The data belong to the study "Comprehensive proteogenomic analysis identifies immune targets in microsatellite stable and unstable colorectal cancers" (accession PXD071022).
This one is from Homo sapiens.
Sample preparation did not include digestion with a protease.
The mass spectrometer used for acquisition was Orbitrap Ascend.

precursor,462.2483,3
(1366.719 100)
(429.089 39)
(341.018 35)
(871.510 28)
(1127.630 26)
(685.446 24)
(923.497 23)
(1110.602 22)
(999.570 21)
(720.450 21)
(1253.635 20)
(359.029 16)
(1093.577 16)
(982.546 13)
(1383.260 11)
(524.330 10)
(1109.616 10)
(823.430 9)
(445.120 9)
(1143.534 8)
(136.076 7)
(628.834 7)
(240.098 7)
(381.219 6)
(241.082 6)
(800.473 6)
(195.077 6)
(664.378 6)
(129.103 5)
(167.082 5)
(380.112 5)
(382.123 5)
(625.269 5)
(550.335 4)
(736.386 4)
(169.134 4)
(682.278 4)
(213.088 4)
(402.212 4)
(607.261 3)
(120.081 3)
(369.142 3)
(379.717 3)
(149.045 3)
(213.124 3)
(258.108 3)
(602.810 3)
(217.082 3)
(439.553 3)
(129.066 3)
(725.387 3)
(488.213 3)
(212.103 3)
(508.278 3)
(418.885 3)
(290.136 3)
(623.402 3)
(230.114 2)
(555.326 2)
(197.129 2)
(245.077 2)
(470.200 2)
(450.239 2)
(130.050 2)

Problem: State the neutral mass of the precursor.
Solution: Neutral mass: 1383.723 Da; formula: (m/z − 1.00728) × 3.

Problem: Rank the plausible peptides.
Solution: QEQQADLQRRL
ID confidence: 0.99
Next best: none

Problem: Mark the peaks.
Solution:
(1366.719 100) ?
(429.089 39) ?
(341.018 35) ?
(871.510 28) y7
(1127.630 26) y9
(685.446 24) y5
(923.497 23) ?
(1110.602 22) y9-17
(999.570 21) y8
(720.450 21) ?
(1253.635 20) b10
(359.029 16) ?
(1093.577 16) ?
(982.546 13) y8-17
(1383.260 11) ?
(524.330 10) ?
(1109.616 10) y9-18
(823.430 9) ?
(445.120 9) ?
(1143.534 8) ?
(136.076 7) ?
(628.834 7) y10^2+
(240.098 7) b2-18
(381.219 6) ?
(241.082 6) b2-17
(800.473 6) y6
(195.077 6) ?
(664.378 6) ?
(129.103 5) ?
(167.082 5) ?
(380.112 5) ?
(382.123 5) ?
(625.269 5) ?
(550.335 4) ?
(736.386 4) ?
(169.134 4) ?
(682.278 4) b6-18
(213.088 4) ?
(402.212 4) ?
(607.261 3) ?
(120.081 3) ?
(369.142 3) b3-17
(379.717 3) ?
(149.045 3) ?
(213.124 3) ?
(258.108 3) b2
(602.810 3) ?
(217.082 3) ?
(439.553 3) ?
(129.066 3) ?
(725.387 3) ?
(488.213 3) ?
(212.103 3) ?
(508.278 3) ?
(418.885 3) ?
(290.136 3) ?
(623.402 3) ?
(230.114 2) a2
(555.326 2) ?
(197.129 2) ?
(245.077 2) ?
(470.200 2) ?
(450.239 2) ?
(130.050 2) ?
Another precursor seems to contribute: ESDRHPNVLRY (3+), giving 217.08 = b2, 488.21 = b4, 550.34 = y4, 625.27 = b5, 664.38 = y5